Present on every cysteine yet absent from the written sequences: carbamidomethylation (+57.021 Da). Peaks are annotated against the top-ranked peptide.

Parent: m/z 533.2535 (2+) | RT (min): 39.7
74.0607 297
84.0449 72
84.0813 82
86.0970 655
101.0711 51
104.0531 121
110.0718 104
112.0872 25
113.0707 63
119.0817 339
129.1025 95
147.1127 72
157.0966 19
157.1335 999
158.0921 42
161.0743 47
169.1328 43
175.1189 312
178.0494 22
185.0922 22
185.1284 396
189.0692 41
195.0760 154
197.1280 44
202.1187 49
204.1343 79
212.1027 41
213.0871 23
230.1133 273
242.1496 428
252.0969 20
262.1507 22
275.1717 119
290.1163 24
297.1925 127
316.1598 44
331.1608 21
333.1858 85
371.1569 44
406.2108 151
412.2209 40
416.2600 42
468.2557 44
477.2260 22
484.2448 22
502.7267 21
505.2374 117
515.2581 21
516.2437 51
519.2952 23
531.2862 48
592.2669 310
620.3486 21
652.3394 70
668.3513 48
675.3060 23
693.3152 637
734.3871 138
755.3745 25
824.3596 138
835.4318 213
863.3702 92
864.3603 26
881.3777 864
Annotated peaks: 74.06 imm(T) | 84.04 imm(Q-NH3) | 86.10 imm(L/I) | 101.07 imm(Q) | 104.05 imm(M) | 112.09 imm(R-NH3) | 157.13 a2 | 158.09 y1-NH3 | 161.07 internal-GM-CO | 175.12 y1 | 185.13 b2 | 189.07 internal-GM | 242.15 b3 | 290.12 internal-GMT | 505.24 y4 | 592.27 y5 | 675.31 y6-H2O | 693.32 y6 | 824.36 y7 | 863.37 y8-H2O | 881.38 y8
Assignment: ALGMTSSQDR
Conf.: 99%
Other contenders: none found
Modifications: none
Monoisotopic mass: 1064.4921 Da
Explained intensity: 65%
Cleavages seen: 6 of 9
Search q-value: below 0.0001
Residues whose order the peaks leave open: A1-L2, S7-D9
Likely interfering peptide: TQTGGTIMAGK (2+, m/z 532.77): 147.11 y1 | 204.13 y2 | 230.11 b2 | 275.17 y3 | 331.16 b3 | 406.21 y4 | 519.30 y5 | 734.39 y8 | 835.43 y9

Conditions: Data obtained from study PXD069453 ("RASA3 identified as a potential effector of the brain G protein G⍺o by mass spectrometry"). Sampled organism(s): Mus musculus. Sample conditions: material: whole brain lysate immunoprecipitate; treatment: control IgG IP; extract: gel plug in-gel tryptic digest. Digested with trypsin. The instrument used was Q Exactive Plus.